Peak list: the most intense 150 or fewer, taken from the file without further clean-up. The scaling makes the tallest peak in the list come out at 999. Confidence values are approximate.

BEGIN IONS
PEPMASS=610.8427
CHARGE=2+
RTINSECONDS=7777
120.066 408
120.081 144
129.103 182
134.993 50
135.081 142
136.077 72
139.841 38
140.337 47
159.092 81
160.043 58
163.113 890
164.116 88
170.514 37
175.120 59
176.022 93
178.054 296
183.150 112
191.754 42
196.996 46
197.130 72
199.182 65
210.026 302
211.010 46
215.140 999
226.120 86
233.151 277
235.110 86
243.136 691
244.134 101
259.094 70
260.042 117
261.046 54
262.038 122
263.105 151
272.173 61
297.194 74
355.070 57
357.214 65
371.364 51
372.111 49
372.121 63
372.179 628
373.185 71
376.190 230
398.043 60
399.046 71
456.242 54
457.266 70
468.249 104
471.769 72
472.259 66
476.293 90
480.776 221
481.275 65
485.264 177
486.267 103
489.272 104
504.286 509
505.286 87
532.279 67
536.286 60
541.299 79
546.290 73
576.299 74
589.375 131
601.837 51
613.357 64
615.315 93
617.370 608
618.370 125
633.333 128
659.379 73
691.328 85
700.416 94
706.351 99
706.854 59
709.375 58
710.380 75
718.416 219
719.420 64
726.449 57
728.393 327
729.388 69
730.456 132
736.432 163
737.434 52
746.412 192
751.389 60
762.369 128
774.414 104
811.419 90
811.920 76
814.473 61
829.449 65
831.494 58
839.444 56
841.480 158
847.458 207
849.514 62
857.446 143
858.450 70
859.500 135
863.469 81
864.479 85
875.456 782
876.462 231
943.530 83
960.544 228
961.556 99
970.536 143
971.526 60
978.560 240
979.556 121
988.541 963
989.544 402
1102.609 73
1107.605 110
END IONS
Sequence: IEEIKDFLLT 99%
PTMs: none; Formula: C57H93N11O18; Monoisotopic mass: 1219.6700 Da; Precursor error: +0.7 ppm; Matched intensity: 56%; Bond coverage: 9 of 9; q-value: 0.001; Protein: Large ribosomal subunit protein eL38 (RPL38, P63173); Protein's organism: Homo sapiens; Termini: one end was not made by the enzyme
Assigned peaks:
120.066 y1
233.151 y2
736.432 y6
849.514 y7
978.560 y8
1107.605 y9
243.136 b2
372.179 b3
485.264 b4
613.357 b5
728.393 b6
875.456 b7
988.541 b8
718.416 y6-H2O
960.544 y8-H2O
480.776 y8-H2O(2+)
710.380 b6-H2O
857.446 b7-H2O
970.536 b8-H2O
215.140 a2
457.266 a4
847.458 a7
601.837 precursor-H2O(2+)
235.110 DF-CO internal
259.094 EE internal
263.105 DF internal
357.214 IKD internal
376.190 DFL internal
489.272 DFLL internal
504.286 IKDF internal
120.081 Imm-F
373.185 b3+i
481.275 y8-H2O(2+)+i
486.267 b4+i
505.286 IKDF internal+i
719.420 y6-H2O+i
737.434 y6+i
858.450 b7-H2O+i
876.462 b7+i
961.556 y8-H2O+i
979.556 y8+i
989.544 b8+i

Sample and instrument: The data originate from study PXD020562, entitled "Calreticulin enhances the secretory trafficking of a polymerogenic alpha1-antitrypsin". Sample from Homo sapiens. Sample conditions: strain: Huh7.5; material: hepatoma cells; treatment: transfected with eYFP-ATZ; extract: GFP-Trap pull-down of eYFP-ATZ. Proteolysis: trypsin. Tandem mass spectra were obtained by HCD.